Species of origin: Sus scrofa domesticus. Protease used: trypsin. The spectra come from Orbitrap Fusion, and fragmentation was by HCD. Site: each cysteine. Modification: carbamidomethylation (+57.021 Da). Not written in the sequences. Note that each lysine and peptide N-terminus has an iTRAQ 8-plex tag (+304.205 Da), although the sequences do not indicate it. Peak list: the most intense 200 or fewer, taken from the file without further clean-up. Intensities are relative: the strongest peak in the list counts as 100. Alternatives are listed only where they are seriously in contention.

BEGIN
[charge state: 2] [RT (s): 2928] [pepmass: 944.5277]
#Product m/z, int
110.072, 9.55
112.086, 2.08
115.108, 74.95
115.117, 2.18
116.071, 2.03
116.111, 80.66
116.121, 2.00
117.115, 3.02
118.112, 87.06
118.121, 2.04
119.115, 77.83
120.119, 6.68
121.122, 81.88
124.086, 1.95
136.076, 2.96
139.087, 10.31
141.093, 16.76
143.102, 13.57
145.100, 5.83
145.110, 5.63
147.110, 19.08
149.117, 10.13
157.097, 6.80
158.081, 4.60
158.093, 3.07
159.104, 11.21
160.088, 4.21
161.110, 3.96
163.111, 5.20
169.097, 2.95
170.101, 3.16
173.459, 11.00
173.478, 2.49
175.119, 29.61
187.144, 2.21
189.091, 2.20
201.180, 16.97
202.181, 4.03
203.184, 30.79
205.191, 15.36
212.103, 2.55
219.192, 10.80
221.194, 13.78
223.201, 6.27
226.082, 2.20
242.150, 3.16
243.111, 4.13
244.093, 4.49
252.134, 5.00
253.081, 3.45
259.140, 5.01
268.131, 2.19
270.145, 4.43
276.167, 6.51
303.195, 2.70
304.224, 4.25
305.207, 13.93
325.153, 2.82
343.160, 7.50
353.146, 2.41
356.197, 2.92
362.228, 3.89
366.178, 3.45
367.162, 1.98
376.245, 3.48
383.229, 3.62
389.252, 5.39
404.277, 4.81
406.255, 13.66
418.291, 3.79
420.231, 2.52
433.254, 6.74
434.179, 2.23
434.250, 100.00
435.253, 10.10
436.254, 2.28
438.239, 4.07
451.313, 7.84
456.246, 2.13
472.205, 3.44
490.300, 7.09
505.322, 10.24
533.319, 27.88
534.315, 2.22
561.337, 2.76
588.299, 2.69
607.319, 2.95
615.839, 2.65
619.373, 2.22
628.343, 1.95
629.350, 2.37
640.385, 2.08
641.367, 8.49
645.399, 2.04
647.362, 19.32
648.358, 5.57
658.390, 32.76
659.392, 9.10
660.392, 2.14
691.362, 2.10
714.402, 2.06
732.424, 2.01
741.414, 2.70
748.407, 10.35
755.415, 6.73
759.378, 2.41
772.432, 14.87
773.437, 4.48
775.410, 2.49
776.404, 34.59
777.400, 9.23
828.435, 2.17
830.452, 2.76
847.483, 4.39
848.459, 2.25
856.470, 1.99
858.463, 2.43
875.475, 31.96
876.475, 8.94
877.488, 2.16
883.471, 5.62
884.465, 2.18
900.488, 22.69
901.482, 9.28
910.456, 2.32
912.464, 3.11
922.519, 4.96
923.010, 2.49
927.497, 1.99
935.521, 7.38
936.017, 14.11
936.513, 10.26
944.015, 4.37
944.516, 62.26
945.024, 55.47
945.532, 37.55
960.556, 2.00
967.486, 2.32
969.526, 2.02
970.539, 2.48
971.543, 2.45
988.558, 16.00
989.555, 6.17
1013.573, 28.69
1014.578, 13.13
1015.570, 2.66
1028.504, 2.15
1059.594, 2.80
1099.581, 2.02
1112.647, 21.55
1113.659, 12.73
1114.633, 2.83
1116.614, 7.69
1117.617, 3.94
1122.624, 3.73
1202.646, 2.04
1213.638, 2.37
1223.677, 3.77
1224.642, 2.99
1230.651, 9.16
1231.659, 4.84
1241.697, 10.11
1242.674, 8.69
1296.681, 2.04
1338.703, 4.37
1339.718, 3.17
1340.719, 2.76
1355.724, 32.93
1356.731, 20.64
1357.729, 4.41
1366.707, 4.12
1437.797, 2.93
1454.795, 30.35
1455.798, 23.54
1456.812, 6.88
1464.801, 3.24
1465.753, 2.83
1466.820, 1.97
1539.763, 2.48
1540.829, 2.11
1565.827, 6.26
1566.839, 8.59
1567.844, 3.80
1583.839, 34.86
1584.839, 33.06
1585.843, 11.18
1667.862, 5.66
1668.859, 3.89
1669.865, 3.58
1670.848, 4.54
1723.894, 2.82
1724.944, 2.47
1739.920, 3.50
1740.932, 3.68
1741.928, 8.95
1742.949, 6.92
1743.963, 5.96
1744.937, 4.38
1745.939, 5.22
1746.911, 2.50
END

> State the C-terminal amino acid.
Residue: arginine (R).

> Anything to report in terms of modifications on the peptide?
None to report.

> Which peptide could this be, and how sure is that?
EVNEVIQNPATITR
Conf.: high

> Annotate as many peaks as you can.
434.250 is b1, 118.112 is reporter ion, 121.122 is reporter ion, 116.111 is reporter ion, 119.115 is reporter ion, 115.108 is reporter ion, 776.404 is b4, 1355.724 is y12, 658.390 is y6, 875.475 is b5, 1454.795 is y13, 175.119 is y1, 1013.573 is y9, 533.319 is b2, 1455.798 is y13 iso1, 900.488 is y8, 1112.647 is y10, 1356.731 is y12 iso1, 647.362 is b3, 988.558 is b6, 772.432 is y7, 936.017 is precursor-NH3 2+, 406.255 is a1, 1014.578 is y9 iso1, 1113.659 is y10 iso1, 936.513 is precursor-NH3 2+ iso1, 505.322 is a2, 1241.697 is y11, 435.253 is b1 iso1, 1230.651 is b8, 659.392 is y6 iso1, 876.475 is b5 iso1, 641.367 is y6-NH3, 1116.614 is b7, 343.160 is int(VNE), 935.521 is precursor-H2O 2+, 490.300 is y4, 1456.812 is y13 iso2, 755.415 is y7-NH3, 120.119 is reporter ion, 276.167 is y2, 989.555 is b6 iso1, 883.471 is y8-NH3, 389.252 is y3, 259.140 is y2-NH3, 252.134 is int(PAT-H2O), 1231.659 is b8 iso1, 244.093 is int(NE), 773.437 is y7 iso1, 270.145 is int(PAT), 1357.729 is y12 iso2, 847.483 is a5, 1338.703 is y12-NH3, 243.111 is int(QN), 1117.617 is b7 iso1, 1223.677 is y11-H2O, 383.229 is int(PATI), 1339.718 is y12-NH3 iso1, 242.150 is int(IQ), 158.093 is y1-NH3, 117.115 is reporter ion, 1224.642 is y11-NH3, 169.097 is int(PA), 1437.797 is y13-NH3, 325.153 is int(VNE-H2O), 561.337 is y5, 1340.719 is y12-NH3 iso2, 212.103 is int(NP), 970.539 is b6-H2O, 971.543 is b6-H2O iso1, 858.463 is b5-NH3, 759.378 is b4-NH3, 629.350 is b3-H2O, 1213.638 is b8-NH3, 436.254 is b1 iso2, 619.373 is a3, 226.082 is int(NE-H2O), 115.117 is reporter ion, 660.392 is y6 iso2, 456.246 is int(NEVI), 640.385 is y6-H2O, 112.086 is Imm-R-NH3, 118.121 is reporter ion, 1099.581 is b7-NH3, 116.121 is reporter ion

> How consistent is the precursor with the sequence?
Theoretical m/z 944.5257; mass error +2.1 ppm.

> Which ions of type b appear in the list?
b1, b2, b3, b4, b5, b6, b7 and b8.